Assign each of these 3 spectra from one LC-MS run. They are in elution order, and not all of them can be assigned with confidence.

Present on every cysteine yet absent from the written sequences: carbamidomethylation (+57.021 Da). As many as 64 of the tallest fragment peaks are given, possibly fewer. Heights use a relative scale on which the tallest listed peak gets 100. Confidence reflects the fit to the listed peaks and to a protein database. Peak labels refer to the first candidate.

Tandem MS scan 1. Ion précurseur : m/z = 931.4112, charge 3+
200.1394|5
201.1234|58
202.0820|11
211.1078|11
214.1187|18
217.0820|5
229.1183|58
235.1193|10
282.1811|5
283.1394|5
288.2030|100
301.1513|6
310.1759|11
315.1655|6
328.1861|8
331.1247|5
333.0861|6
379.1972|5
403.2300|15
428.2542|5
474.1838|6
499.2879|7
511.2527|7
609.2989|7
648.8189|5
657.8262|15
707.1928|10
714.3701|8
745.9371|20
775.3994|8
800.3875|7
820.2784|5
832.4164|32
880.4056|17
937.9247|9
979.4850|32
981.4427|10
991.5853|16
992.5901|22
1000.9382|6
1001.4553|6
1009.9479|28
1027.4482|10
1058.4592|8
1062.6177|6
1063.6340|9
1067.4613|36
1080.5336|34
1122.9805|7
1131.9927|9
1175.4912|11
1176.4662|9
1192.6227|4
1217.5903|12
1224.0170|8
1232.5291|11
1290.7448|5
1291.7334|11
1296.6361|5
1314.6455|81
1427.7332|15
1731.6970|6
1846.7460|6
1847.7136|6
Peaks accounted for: -
What it could be: none found

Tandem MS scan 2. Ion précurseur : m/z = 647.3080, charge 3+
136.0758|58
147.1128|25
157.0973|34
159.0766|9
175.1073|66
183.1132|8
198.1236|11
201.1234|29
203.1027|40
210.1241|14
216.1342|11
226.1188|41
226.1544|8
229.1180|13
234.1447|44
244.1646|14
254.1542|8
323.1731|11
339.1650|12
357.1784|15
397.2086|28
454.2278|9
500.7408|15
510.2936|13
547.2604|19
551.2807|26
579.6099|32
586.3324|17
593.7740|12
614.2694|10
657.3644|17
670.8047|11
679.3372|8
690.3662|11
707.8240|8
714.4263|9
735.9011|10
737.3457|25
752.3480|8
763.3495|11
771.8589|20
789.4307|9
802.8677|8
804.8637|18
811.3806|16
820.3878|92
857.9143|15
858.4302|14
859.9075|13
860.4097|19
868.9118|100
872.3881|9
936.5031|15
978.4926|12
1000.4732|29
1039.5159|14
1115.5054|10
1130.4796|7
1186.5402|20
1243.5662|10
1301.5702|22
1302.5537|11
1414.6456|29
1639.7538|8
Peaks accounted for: -
What it could be: unidentified

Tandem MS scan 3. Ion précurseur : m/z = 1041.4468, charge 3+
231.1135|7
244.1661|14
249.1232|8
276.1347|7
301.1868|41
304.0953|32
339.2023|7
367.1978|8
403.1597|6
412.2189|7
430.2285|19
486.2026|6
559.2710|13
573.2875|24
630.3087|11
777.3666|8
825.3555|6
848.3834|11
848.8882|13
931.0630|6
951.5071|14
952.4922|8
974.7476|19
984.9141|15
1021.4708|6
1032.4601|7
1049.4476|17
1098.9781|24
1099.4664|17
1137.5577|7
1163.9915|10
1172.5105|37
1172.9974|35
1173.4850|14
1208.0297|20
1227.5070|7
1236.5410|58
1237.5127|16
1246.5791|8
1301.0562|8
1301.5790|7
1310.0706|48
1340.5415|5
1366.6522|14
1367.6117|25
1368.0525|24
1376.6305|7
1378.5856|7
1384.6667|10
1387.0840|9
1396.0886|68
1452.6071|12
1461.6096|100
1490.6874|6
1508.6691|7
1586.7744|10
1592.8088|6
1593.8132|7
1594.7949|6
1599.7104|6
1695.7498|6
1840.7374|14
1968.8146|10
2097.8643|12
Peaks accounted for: -
What it could be: no peptide assigned

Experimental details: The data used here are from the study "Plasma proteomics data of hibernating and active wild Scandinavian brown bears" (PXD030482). Sample source (organism): Ursus arctos arctos. EDTA plasma denatured with deoxycholate, reduced, alkylated, 50K MWCO filtration, permeate trypsin digested, StageTip desalted; nanoLC (C18, 60 min gradient) Q Exactive HF, data-dependent top-20 HCD, positive mode. The sample: material: blood plasma (EDTA); extract: 50K MWCO filter permeate. Cleaved with trypsin. Peptides were fragmented with HCD and the spectra were recorded on Q Exactive HF.